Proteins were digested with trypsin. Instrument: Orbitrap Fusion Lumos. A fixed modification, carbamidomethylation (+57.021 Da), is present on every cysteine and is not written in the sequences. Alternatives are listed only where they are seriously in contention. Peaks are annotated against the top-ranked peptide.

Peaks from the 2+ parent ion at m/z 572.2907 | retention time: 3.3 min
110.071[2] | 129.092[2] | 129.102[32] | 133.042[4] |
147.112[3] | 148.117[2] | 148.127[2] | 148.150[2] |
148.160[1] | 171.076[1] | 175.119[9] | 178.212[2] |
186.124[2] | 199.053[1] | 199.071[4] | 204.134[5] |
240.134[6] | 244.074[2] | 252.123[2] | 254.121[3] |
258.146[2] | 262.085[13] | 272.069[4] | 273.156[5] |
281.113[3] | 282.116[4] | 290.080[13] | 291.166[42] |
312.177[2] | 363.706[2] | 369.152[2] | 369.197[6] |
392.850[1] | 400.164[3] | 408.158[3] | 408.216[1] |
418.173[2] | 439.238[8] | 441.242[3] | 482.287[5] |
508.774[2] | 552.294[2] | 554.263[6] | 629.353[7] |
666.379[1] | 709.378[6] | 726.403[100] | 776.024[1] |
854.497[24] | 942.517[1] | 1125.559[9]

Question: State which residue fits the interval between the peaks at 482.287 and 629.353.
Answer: The gap is 147.066, which matches phenylalanine (F), residue mass 147.068.

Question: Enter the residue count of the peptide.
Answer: 9 residues in total.

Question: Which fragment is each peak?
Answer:
m/z 175.119: y1
m/z 312.177: y2
m/z 369.197: y3
m/z 482.287: y4
m/z 629.353: y5
m/z 726.403: y6
m/z 363.706: y6^2+
m/z 854.497: y7
m/z 290.080: b2
m/z 418.173: b3
m/z 709.378: y6-NH3
m/z 272.069: b2-H2O
m/z 400.164: b3-H2O
m/z 133.042: a1
m/z 262.085: a2
m/z 240.134: internal-EK-H2O
m/z 258.146: internal-EK
m/z 552.294: internal-PFLGH
m/z 110.071: immonium H

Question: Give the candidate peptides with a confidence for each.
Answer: CEKPFLGHR
Conf.: 99%

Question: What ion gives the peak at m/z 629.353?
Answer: The m/z 629.353 peak is y5, meaning the last 5 residues (FLGHR), charge 1+.

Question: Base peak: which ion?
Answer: The signal at m/z 726.403 is annotated y6: the last 6 residues (PFLGHR), charge 1+.

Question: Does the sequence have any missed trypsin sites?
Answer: No, none.

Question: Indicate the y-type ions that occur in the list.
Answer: y1, y2, y3, y4, y5, y6 and y7.